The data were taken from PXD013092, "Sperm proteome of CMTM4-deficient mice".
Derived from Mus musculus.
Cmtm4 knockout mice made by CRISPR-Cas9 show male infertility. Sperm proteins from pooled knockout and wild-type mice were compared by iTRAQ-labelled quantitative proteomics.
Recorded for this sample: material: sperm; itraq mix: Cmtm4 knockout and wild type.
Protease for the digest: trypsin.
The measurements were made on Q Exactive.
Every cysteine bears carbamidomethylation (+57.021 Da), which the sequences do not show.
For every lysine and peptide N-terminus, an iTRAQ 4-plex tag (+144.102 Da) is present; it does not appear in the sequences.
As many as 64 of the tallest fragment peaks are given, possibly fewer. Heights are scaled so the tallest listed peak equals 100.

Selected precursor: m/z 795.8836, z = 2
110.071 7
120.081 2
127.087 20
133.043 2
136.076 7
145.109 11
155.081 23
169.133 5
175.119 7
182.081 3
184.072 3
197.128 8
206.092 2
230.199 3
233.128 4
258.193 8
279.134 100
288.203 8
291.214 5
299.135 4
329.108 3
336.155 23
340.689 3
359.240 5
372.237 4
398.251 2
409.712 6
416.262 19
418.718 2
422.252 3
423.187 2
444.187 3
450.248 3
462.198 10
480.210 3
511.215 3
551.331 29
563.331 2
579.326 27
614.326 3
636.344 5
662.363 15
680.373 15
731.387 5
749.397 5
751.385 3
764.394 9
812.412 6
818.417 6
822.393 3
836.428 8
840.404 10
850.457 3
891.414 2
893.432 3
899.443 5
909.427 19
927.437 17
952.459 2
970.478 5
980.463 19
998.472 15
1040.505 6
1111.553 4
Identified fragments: 127.087 int GP-CO; 133.043 imm. C(cam); 136.076 imm. Y; 145.109 intact tag; 155.081 int GP; 182.081 y1; 230.199 a1; 258.193 b1; 279.134 y2; 299.135 int GSGP; 336.155 y3; 359.240 b2; 398.251 b3-H2O; 416.262 b3; 423.187 y4; 462.198 y5-H2O; 480.210 y5; 551.331 a4; 579.326 b4; 662.363 b5-H2O; 680.373 b5; 812.412 a6; 822.393 b6-H2O; 840.404 b6; 899.443 a7; 909.427 b7-H2O; 927.437 b7; 970.478 a8; 980.463 b8-H2O; 998.472 b8; 1111.553 b9
Candidate: LTGYTCSAIGSGPY (prob. 99%)
Molecular formula: C67[13C]3H107N16[15N]O23S | Explained intensity: 75% | Bond coverage: 13 of 13 | Source protein: Tektin-5 (Tekt5, G5E8A8) | Protein positions: 482-495 | Precursor neutral mass: 1589.753 Da | Cleavage: one end was not made by the enzyme